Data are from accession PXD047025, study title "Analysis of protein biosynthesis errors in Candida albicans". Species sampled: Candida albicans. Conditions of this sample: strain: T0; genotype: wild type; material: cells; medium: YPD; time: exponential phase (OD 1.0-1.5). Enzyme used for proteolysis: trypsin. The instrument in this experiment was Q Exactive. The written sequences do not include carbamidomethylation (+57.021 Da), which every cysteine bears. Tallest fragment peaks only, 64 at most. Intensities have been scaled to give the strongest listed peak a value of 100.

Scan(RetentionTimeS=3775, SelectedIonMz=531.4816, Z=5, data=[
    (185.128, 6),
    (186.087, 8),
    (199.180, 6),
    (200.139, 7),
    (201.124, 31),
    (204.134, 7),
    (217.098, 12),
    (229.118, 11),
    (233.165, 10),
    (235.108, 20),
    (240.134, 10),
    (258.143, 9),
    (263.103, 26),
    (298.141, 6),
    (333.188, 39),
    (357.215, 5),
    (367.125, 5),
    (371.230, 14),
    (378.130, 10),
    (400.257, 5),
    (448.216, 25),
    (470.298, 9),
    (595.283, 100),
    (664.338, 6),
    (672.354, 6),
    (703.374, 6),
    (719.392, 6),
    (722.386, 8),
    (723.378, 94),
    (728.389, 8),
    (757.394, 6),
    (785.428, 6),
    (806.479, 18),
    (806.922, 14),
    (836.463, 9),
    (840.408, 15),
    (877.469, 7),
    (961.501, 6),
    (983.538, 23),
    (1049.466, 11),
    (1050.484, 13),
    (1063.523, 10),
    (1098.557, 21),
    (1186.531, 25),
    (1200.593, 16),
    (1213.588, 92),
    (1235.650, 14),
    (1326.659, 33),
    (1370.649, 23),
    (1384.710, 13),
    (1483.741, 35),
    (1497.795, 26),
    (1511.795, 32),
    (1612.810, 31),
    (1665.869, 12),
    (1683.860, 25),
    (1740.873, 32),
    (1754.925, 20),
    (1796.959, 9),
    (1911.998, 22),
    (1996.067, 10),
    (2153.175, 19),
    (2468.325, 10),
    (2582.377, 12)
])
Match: ANDTVKIDLATGKIDDFIKFDTGR
Confidence in the match: 0.99
Modified residues: none | Formula: C117H189N31O39 | Theoretical neutral mass: 2652.3759 Da | Share of listed intensity explained: 65% | Precursor neutral mass: 2652.372 Da | Order not shown by the fragments: D3-V5, K6-I7, G12-K13, T22-R24
Annotated peaks: int(LA) (185.128), b2 (186.087), int(TV) (201.124), int(ID) (229.118), int(DF-28) (235.108), int(DF) (263.103), y5^2 (298.141), y3 (333.188), int(KID) (357.215), int(DDF) (378.130), int(TGKI) (400.257), y4 (448.216), int(KIDL) (470.298), y5 (595.283), y6 (723.378), y14^2 (806.922), y7 (836.463), b8-17 (840.408), y8 (983.538), y9 (1098.557), y10 (1213.588), y11 (1326.659), y13 (1511.795), y14 (1612.810), y15-18 (1665.869), y15 (1683.860), y16 (1796.959), y17 (1911.998), y19 (2153.175), y22 (2468.325), y23 (2582.377)